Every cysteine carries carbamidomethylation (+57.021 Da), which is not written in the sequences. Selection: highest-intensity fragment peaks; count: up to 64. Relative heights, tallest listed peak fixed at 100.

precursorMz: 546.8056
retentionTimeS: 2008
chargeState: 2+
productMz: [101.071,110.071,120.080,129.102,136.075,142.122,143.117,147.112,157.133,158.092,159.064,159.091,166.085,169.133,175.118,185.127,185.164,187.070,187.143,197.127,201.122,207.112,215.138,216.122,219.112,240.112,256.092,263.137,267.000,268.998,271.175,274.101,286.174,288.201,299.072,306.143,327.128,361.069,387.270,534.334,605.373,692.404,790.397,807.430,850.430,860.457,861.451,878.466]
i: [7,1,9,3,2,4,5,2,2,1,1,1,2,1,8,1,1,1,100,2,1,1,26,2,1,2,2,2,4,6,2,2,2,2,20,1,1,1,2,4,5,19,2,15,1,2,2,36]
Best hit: TLAN(+0.98)SAFVIR, high, 99%
Modifications: deamidation on N4
Precursor error: -0.8 ppm
Explained intensity: 77%
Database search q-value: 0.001
Source protein: Plasma membrane ATPase (DASC09_048750, A0AAV5QTI6)
Position in protein: 157-166
Neutral mass: 1091.597 Da
Ions assigned: a2 at 187.14; y8 at 878.47; b2 at 215.14; y6 at 692.40; y7 at 807.43; imm(F) at 120.08; y1 at 175.12; y5 at 605.37; y4 at 534.33; y2-NH3 at 271.18; b2-H2O at 197.13; y3 at 387.27; y8-H2O at 860.46; int LA-CO at 157.13; y2 at 288.20; b3 at 286.17; int AN(+0.98)S at 274.10; y7-NH3 at 790.40; int AN(+0.98)S-H2O at 256.09; int AN(+0.98) at 187.07; int SAF at 306.14; int AF at 219.11; y1-NH3 at 158.09; int LA at 185.13

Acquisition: The sample was taken from Saccharomycopsis capsularis. Recorded for this sample: strain: CBS5638; material: cells; time: 3 days (vegetative growth); medium: YPD agar. The protein sample was treated with trypsin for digestion. MS/MS on Q Exactive, fragmentation by HCD.